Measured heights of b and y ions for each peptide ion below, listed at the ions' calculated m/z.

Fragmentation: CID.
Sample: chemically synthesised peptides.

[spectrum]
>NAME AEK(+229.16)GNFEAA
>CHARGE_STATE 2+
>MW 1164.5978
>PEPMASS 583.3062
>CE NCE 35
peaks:
201.09,20 "b2"; 290.13,20 "y3"; 365.21,20 "b5++"; 437.20,40 "y4"; 438.74,100 "b6++"; 483.27,80 "y7++"; 503.26,579 "b7++"; 538.78,999 "b8++";
547.79,440 "y8++"; 551.25,110 "y5"; 558.34,120 "b3"; 608.27,10 "y6"; 615.37,20 "b4"; 729.41,90 "b5"; 876.48,170 "b6"; 965.53,10 "y7";
1005.52,50 "b7"

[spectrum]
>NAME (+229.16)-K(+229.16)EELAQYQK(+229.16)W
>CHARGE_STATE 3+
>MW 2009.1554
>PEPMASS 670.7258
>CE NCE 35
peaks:
294.22,38 "b1++"; 358.74,269 "b2++"; 423.26,787 "b3++"; 479.80,384 "b4++"; 491.27,19 "y5++"; 515.32,673 "b5++"; 562.36,461 "y2"; 579.35,999 "b6++";
583.33,19 "y7++"; 587.43,115 "b1"; 647.85,115 "y8++"; 660.88,250 "b7++"; 690.41,327 "y3"; 716.47,77 "b2"; 724.91,519 "b8++"; 845.51,77 "b3";
853.48,538 "y4"; 903.54,58 "b9++"; 958.60,96 "b4"; 981.54,192 "y5"; 1029.63,173 "b5"; 1052.57,173 "y6"; 1157.69,77 "b6"; 1165.66,115 "y7";
1294.70,38 "y8"; 1320.76,38 "b7"; 1448.81,19 "b8"

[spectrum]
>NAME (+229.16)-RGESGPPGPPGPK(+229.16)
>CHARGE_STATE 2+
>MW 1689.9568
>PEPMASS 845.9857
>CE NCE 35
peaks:
376.28,120 "y1"; 386.27,170 "b1"; 407.22,40 "b6++"; 443.29,60 "b2"; 455.75,20 "b7++"; 473.33,380 "y2"; 484.26,30 "b8++"; 488.29,70 "y8++";
530.35,270 "y3"; 532.79,100 "b9++"; 560.32,40 "y10++"; 572.34,340 "b3"; 581.31,30 "b10++"; 609.83,80 "b11++"; 624.84,30 "y11++"; 627.40,420 "y4";
653.35,50 "y12++"; 658.35,100 "b12++"; 659.37,110 "b4"; 716.39,370 "b5"; 724.46,709 "y5"; 781.48,509 "y6"; 813.44,999 "b6"; 878.53,240 "y7";
910.49,100 "b7"; 967.52,559 "b8"; 975.58,440 "y8"; 1032.60,300 "y9"; 1064.57,160 "b9"; 1119.64,410 "y10"; 1161.62,60 "b10"; 1218.64,200 "b11";
1248.68,20 "y11"; 1305.70,180 "y12"; 1315.70,70 "b12"

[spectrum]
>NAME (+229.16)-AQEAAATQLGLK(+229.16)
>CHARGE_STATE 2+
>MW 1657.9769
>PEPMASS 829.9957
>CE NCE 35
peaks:
376.28,190 "y1"; 489.36,220 "y2"; 546.38,999 "y3"; 558.31,490 "b3"; 629.35,679 "b4"; 659.47,310 "y4"; 700.38,280 "b5"; 771.42,719 "b6";
787.52,280 "y5"; 872.47,370 "b7"; 888.57,480 "y6"; 959.61,589 "y7"; 1000.53,160 "b8"; 1030.65,500 "y8"; 1101.68,370 "y9"; 1113.61,629 "b9";
1170.63,450 "b10"; 1230.73,210 "y10"; 1283.72,519 "b11"; 1358.78,240 "y11"